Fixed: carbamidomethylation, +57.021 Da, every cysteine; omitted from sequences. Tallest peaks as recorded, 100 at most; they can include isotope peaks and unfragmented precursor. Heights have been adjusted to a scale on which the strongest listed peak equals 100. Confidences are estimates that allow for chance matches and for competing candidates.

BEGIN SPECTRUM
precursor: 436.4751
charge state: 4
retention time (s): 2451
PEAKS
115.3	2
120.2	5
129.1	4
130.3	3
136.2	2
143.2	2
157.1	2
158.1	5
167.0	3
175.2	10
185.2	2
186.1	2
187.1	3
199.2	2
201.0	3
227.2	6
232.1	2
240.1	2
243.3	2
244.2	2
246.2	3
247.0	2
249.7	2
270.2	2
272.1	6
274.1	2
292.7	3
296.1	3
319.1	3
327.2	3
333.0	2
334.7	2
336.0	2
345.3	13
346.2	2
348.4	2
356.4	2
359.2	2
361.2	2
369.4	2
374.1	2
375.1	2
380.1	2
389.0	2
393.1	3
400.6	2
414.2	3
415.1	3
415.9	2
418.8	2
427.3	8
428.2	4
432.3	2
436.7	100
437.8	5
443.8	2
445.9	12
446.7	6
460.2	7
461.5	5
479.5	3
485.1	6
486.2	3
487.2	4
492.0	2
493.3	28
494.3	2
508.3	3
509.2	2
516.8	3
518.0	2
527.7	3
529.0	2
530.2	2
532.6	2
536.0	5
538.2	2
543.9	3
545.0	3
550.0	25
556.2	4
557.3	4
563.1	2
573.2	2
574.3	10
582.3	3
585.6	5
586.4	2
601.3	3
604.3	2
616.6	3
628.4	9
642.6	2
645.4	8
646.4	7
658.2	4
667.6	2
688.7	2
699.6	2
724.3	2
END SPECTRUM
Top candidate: RDERAEDILANDGIR
Probability: 0.99
Error: +0.3 ppm; Explained intensity: 27%; Bonds covered: 9 of 14; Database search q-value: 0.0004; Measured neutral mass: 1741.871 Da; Order not shown by the fragments: R1-D2, E3-R4, E6-I8, G13-I14
Annotated peaks: 493.3 [b(8)²⁺], 550.0 [b(9)²⁺], 345.3 [y(3)], 175.2 [y(1)], 574.3 [y(5)], 628.4 [b(5)], 645.4 [y(6)], 460.2 [y(4)], 272.1 [b(2)], 158.1 [y(1)-NH3], 129.1 [a(1)], 557.3 [b(4)], 157.1 [y(1)-H2O]

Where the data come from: Material from Methylorubrum extorquens PA1 was analysed. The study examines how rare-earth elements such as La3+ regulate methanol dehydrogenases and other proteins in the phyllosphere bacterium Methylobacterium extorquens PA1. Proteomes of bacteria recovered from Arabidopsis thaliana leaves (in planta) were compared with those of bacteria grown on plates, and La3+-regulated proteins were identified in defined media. Sample conditions: strain: PA1; material: bacterial cells. Protein cleavage by trypsin. For these measurements the instrument was Orbitrap Fusion and fragmentation was done by HCD. Low-resolution MS/MS; allow 0.5 m/z on fragment masses.